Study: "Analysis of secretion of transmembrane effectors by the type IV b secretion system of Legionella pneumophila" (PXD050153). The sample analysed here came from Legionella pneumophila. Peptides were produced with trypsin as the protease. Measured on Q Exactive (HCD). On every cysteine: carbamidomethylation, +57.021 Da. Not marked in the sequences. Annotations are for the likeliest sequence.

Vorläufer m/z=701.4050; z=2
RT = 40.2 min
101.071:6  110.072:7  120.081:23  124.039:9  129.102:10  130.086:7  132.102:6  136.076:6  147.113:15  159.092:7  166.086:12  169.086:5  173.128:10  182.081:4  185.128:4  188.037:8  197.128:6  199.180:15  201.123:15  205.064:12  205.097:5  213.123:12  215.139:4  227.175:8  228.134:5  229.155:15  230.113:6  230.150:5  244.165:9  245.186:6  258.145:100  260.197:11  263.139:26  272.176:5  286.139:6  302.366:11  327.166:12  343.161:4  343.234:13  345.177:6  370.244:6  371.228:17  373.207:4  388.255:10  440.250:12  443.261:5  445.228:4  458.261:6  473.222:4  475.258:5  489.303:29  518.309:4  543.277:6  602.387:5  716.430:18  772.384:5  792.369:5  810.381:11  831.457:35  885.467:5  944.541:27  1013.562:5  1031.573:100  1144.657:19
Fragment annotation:
| m/z | ion |
|---|---|
| 101.071 | Imm-Q |
| 129.102 | y1-18 |
| 130.086 | y1-17 |
| 147.113 | y1 |
| 173.128 | internal-IS-28 |
| 197.128 | internal-IT-18 |
| 199.180 | internal-LI-28 |
| 201.123 | internal-IS |
| 215.139 | internal-IT |
| 227.175 | internal-LI |
| 228.134 | internal-NI |
| 230.113 | internal-TQ |
| 230.150 | a3 |
| 258.145 | b3 |
| 260.197 | y2 |
| 343.161 | internal-LDN |
| 343.234 | a4 |
| 370.244 | y3-18 |
| 371.228 | b4 |
| 388.255 | y3 |
| 440.250 | b5-18 |
| 458.261 | b5 |
| 489.303 | y4 |
| 602.387 | y5 |
| 716.430 | y6 |
| 831.457 | y7 |
| 944.541 | y8 |
| 1013.562 | y9-18 |
| 1031.573 | y9 |
| 1144.657 | y10 |
ID: SGLISLDNITQIK
Conf.: 0.99
Explained intensity: 66%
Cleavages seen: 10 of 12
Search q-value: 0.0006
Order taken from the database: S1-L3